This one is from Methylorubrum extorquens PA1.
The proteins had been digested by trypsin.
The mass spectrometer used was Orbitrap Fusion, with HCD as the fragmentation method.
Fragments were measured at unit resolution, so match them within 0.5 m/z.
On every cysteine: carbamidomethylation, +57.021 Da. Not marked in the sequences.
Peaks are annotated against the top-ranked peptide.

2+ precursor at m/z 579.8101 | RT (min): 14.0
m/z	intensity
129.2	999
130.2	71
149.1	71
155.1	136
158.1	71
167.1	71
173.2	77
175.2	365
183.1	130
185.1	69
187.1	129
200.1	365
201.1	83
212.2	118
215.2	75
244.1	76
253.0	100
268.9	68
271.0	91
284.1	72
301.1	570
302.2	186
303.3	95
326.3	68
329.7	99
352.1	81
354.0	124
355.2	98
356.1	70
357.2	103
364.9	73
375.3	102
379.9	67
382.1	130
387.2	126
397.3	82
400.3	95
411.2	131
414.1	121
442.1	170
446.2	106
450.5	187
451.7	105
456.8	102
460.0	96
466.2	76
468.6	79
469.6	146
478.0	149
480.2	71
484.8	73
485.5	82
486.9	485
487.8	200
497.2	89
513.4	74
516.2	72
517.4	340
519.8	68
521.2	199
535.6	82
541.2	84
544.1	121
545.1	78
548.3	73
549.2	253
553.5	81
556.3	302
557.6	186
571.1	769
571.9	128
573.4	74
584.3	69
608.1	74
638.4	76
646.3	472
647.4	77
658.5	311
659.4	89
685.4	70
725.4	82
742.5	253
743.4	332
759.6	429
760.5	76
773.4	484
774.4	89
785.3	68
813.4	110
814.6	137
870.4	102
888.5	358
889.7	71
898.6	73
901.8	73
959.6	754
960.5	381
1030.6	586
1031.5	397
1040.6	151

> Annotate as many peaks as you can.
571.1 -> prec-H2O++, 959.6 -> y9, 1030.6 -> y10, 646.3 -> y6, 759.6 -> y7, 1031.5 -> y10 13C, 960.5 -> y9 13C, 175.2 -> y1, 200.1 -> b2, 888.5 -> y8, 517.4 -> y5, 183.1 -> b2-NH3, 446.2 -> y4, 375.3 -> y3, 400.3 -> b4, 647.4 -> y6 13C, 760.5 -> y7 13C, 513.4 -> b5, 158.1 -> y1-NH3, 889.7 -> y8 13C, 685.4 -> a7

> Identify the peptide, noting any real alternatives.
1. KAAEIEAAAER	secure

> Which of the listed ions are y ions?
y1, y3, y4, y5, y6, y7, y8, y9 and y10.

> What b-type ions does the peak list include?
b2, b4 and b5.